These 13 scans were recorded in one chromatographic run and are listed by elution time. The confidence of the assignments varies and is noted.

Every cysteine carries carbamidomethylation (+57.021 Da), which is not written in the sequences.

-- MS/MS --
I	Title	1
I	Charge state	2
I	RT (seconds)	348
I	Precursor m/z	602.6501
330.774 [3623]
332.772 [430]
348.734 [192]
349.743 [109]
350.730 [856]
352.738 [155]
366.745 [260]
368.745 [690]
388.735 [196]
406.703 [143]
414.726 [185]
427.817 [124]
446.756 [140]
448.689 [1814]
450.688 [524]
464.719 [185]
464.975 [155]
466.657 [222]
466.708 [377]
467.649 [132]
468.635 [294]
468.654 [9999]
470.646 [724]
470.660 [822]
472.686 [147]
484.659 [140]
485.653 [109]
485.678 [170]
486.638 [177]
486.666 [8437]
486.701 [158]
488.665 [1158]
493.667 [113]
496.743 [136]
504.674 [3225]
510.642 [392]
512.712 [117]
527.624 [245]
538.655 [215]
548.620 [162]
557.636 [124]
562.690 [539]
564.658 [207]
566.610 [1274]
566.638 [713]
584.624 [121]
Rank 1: unassigned

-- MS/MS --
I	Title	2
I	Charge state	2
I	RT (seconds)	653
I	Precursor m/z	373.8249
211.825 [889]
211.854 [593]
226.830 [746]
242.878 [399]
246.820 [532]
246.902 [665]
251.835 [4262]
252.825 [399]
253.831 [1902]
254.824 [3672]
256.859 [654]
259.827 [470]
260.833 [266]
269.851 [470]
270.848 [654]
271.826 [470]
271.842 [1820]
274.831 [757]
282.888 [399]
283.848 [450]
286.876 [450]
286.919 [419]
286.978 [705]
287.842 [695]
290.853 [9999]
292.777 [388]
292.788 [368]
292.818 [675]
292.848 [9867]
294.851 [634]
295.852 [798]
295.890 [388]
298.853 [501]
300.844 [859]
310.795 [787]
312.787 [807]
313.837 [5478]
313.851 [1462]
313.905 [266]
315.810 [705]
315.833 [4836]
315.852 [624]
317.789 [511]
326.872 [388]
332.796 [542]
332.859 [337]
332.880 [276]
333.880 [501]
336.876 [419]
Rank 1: no peptide assigned

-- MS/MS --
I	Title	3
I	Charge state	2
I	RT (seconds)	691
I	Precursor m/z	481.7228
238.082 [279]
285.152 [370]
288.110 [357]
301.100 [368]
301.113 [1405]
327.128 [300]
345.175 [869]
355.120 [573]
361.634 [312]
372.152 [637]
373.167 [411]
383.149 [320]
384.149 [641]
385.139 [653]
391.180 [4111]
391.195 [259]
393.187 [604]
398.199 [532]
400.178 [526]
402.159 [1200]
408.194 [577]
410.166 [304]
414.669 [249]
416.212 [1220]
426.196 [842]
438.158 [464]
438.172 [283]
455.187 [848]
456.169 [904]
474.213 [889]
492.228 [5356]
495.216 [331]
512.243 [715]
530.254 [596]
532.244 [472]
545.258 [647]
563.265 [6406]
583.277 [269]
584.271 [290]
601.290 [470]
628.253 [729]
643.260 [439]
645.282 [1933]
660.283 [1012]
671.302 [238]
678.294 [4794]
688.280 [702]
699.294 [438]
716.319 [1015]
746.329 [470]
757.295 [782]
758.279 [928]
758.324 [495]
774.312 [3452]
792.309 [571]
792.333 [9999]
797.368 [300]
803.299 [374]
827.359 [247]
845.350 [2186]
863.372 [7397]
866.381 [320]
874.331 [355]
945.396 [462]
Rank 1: no reliable match

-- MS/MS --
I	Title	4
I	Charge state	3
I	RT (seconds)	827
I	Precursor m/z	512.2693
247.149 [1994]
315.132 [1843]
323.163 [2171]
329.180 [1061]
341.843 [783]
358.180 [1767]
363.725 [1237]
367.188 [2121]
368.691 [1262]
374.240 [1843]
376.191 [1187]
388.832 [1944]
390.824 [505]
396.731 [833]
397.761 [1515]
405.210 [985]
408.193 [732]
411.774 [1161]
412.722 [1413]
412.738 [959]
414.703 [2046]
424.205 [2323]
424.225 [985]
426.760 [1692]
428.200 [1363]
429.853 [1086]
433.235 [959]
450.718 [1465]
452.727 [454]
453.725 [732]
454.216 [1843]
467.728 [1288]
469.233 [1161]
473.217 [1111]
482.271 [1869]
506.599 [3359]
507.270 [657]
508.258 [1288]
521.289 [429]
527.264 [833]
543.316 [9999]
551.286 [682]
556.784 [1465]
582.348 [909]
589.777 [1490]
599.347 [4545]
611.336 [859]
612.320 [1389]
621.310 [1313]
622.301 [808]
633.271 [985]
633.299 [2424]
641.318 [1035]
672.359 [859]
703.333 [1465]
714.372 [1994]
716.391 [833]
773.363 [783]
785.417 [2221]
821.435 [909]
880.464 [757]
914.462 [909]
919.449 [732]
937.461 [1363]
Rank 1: unknown

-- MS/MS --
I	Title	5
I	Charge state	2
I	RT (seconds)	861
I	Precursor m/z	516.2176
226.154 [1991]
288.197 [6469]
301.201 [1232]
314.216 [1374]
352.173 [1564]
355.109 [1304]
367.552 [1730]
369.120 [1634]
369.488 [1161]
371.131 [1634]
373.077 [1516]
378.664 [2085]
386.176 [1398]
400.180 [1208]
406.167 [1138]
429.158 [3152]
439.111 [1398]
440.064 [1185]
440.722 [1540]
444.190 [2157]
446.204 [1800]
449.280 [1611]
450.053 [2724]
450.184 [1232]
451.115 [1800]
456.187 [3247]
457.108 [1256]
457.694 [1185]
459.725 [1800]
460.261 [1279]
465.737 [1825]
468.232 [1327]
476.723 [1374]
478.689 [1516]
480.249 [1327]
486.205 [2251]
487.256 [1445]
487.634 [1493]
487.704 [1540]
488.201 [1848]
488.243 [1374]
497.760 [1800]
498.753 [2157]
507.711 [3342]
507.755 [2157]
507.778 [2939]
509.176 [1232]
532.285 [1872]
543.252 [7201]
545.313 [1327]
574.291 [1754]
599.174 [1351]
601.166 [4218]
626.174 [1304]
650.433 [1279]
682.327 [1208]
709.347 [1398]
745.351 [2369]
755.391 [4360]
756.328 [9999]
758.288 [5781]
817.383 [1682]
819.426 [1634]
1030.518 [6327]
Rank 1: unassigned

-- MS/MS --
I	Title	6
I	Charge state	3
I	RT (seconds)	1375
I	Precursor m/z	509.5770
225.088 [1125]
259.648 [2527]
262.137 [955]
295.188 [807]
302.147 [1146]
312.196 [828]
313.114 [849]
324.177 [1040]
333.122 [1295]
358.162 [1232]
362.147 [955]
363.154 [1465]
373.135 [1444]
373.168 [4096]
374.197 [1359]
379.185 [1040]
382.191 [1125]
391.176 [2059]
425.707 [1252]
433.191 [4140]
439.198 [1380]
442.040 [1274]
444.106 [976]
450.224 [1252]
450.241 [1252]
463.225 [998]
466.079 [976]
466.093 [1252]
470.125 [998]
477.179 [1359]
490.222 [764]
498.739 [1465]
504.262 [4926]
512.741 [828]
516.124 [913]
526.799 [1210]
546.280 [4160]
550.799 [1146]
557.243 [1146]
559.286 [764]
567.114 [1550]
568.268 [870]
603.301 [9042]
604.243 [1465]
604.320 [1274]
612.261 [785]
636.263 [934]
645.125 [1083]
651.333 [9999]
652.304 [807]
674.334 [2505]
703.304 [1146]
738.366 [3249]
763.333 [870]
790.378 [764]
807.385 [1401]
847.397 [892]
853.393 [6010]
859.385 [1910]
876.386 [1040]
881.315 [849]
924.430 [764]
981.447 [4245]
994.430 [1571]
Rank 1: unassigned
Several fragments fit a peptide of similar m/z: SHHALGANSFIEDK [z=3] - b4 433.191, b5 546.280, b6 603.301, y5 651.333, b7 674.334, y6 738.366

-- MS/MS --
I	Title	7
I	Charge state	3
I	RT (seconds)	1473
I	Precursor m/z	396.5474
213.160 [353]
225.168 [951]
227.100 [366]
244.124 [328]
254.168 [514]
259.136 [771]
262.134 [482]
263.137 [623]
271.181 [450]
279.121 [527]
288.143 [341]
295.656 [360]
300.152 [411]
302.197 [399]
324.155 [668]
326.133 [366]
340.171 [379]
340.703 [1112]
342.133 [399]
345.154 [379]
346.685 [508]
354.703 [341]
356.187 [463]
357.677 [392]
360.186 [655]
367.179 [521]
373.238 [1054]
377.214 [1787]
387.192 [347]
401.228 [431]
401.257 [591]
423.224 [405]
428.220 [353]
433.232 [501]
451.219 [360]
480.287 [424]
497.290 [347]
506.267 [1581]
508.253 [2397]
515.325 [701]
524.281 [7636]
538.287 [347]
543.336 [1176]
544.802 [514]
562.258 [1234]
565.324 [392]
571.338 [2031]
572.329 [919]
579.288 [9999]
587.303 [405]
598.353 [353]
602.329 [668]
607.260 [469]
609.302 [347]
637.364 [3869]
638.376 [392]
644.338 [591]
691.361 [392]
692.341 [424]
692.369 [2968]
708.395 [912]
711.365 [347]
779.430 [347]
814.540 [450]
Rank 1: no confident match

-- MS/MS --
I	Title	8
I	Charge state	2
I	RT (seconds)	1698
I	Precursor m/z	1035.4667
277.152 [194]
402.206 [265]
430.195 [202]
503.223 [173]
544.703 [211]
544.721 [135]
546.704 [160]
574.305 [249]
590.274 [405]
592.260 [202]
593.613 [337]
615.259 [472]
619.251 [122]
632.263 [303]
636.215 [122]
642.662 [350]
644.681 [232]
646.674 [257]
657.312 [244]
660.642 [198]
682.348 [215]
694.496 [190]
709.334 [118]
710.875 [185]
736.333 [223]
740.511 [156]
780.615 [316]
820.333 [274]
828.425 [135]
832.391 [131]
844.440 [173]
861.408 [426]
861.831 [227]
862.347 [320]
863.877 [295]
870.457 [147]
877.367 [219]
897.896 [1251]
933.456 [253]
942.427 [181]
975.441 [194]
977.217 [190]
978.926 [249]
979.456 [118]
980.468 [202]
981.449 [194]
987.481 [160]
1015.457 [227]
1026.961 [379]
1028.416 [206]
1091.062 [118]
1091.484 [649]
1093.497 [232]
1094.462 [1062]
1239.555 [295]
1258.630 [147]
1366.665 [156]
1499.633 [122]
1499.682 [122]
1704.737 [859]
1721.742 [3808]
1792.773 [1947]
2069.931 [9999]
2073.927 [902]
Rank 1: no peptide assigned

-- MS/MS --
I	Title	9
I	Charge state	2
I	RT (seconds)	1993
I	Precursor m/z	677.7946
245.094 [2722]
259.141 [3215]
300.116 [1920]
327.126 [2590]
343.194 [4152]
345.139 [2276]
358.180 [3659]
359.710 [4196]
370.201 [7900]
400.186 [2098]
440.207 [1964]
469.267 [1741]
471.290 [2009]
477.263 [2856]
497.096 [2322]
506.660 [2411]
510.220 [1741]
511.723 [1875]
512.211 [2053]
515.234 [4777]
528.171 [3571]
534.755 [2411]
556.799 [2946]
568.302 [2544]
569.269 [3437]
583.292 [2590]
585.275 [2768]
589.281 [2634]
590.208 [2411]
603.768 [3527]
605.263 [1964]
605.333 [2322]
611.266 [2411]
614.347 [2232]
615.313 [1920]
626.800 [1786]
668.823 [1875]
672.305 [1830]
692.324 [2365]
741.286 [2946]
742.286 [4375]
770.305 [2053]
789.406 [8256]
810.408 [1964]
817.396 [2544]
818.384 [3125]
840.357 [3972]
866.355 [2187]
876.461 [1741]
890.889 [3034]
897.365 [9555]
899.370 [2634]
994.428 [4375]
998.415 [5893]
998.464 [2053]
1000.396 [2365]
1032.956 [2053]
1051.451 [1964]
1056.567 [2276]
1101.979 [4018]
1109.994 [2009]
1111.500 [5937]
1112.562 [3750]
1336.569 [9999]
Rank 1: not identified

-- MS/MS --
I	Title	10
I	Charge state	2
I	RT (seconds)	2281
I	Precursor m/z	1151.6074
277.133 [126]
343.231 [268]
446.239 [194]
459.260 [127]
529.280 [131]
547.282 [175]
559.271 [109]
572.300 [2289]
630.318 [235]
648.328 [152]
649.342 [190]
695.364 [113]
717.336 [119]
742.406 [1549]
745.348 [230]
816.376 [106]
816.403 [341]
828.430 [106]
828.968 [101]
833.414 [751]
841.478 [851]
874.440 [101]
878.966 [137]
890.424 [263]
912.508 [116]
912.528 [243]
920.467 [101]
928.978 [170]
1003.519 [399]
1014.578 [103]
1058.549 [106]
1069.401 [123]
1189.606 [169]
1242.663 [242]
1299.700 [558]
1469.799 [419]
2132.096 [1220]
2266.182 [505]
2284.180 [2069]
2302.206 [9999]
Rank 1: unidentified

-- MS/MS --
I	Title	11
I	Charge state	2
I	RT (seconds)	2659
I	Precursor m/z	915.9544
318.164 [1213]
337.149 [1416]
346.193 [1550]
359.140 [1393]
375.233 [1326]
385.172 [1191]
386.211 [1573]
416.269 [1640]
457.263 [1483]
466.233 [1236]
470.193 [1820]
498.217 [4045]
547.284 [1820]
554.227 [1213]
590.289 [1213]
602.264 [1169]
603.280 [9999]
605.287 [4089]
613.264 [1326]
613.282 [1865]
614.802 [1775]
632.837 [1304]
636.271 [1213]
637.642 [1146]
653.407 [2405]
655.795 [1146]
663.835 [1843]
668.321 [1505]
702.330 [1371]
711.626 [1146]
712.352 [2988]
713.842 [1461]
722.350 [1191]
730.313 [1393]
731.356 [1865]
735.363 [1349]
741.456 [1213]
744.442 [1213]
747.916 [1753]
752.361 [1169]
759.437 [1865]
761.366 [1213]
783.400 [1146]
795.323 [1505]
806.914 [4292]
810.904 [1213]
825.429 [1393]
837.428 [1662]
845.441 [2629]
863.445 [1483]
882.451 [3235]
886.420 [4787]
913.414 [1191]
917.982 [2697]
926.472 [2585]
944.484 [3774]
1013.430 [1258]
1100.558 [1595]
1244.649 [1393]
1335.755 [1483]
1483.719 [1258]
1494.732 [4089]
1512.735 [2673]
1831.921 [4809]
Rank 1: unassigned

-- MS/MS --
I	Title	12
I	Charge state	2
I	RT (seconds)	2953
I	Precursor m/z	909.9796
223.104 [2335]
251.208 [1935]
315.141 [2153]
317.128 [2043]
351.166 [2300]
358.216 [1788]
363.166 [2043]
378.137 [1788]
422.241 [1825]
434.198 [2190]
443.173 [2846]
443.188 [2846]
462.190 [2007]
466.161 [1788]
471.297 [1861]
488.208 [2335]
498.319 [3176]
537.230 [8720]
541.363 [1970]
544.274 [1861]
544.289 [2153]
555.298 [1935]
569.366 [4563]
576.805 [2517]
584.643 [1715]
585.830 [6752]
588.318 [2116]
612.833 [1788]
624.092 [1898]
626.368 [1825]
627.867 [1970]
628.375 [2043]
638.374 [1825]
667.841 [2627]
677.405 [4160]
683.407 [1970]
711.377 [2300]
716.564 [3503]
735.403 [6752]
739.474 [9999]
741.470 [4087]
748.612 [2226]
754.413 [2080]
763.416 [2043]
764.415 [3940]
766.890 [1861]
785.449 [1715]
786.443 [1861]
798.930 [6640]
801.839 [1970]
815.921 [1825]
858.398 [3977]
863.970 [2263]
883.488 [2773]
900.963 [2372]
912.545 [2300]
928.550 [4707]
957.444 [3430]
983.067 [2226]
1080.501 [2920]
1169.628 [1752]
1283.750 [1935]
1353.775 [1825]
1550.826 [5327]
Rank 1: unassigned

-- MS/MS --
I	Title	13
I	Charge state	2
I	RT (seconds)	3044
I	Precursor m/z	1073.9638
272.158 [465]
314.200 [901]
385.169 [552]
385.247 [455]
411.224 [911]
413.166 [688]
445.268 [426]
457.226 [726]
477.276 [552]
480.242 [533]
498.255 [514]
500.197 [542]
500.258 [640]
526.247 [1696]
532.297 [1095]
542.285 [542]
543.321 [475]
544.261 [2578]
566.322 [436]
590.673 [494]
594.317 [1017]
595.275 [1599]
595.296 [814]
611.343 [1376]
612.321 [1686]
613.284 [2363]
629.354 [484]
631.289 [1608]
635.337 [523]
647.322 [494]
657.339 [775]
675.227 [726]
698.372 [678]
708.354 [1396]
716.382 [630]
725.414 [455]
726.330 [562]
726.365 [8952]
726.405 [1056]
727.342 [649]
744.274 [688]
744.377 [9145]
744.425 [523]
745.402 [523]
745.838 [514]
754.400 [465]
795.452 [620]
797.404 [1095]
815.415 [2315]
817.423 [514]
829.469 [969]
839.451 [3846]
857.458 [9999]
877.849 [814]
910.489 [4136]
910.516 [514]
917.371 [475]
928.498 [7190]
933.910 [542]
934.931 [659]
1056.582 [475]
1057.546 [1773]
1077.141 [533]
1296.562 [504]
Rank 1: not identified

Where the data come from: organism=Caulobacter vibrioides NA1000. Sample details: strain: NA1000; medium: PYE. Enzyme used for proteolysis: trypsin. The measurements were made on timsTOF Pro.